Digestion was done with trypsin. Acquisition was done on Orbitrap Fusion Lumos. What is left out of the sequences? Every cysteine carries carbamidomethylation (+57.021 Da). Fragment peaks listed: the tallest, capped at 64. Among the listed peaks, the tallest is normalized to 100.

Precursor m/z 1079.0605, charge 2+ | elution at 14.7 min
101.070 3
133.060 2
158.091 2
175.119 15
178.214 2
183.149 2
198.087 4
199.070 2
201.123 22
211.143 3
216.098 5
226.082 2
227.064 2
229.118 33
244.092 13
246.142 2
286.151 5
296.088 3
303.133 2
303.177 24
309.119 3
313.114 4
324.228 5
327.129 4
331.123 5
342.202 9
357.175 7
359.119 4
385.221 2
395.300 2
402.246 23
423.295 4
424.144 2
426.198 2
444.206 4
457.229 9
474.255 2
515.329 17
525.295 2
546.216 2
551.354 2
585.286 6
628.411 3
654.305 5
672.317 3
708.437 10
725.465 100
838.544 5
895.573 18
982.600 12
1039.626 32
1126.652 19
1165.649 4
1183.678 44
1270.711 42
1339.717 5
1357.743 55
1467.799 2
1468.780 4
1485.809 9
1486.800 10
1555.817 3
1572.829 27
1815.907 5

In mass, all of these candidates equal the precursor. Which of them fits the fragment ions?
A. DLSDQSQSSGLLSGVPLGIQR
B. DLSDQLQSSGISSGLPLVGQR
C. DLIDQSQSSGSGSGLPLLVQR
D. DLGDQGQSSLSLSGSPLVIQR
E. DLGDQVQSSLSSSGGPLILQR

Chosen: C (DLIDQSQSSGSGSGLPLLVQR). The matched b and y ions number 4 for A, 9 for B, 22 for C, 6 for D and 3 for E.

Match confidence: confident, 99%
Fragment matches: 175.119 -> y1, 303.177 -> y2, 402.246 -> y3, 515.329 -> y4, 628.411 -> y5, 725.465 -> y6, 838.544 -> y7, 895.573 -> y8, 982.600 -> y9, 1039.626 -> y10, 1126.652 -> y11, 1183.678 -> y12, 1270.711 -> y13, 1357.743 -> y14, 1485.809 -> y15, 1572.829 -> y16, 1815.907 -> y18, 229.118 -> b2, 342.202 -> b3, 457.229 -> b4, 585.286 -> b5, 672.317 -> b6, 158.091 -> y1-NH3, 286.151 -> y2-NH3, 385.221 -> y3-NH3, 708.437 -> y6-NH3, 1467.799 -> y15-H2O, 1468.780 -> y15-NH3, 1555.817 -> y16-NH3, 654.305 -> b6-H2O, 201.123 -> a2, 183.149 -> internal-LP-CO, 198.087 -> internal-QS-H2O, 211.143 -> internal-LP, 216.098 -> internal-QS, 244.092 -> internal-DQ, 313.114 -> internal-DQS-H2O, 324.228 -> internal-LPL, 331.123 -> internal-DQS, 357.175 -> internal-IDQ, 423.295 -> internal-PLLV, 444.206 -> internal-IDQS, 551.354 -> internal-PLLVQ, 101.070 -> imm. Q, 1486.800 -> y15 isotope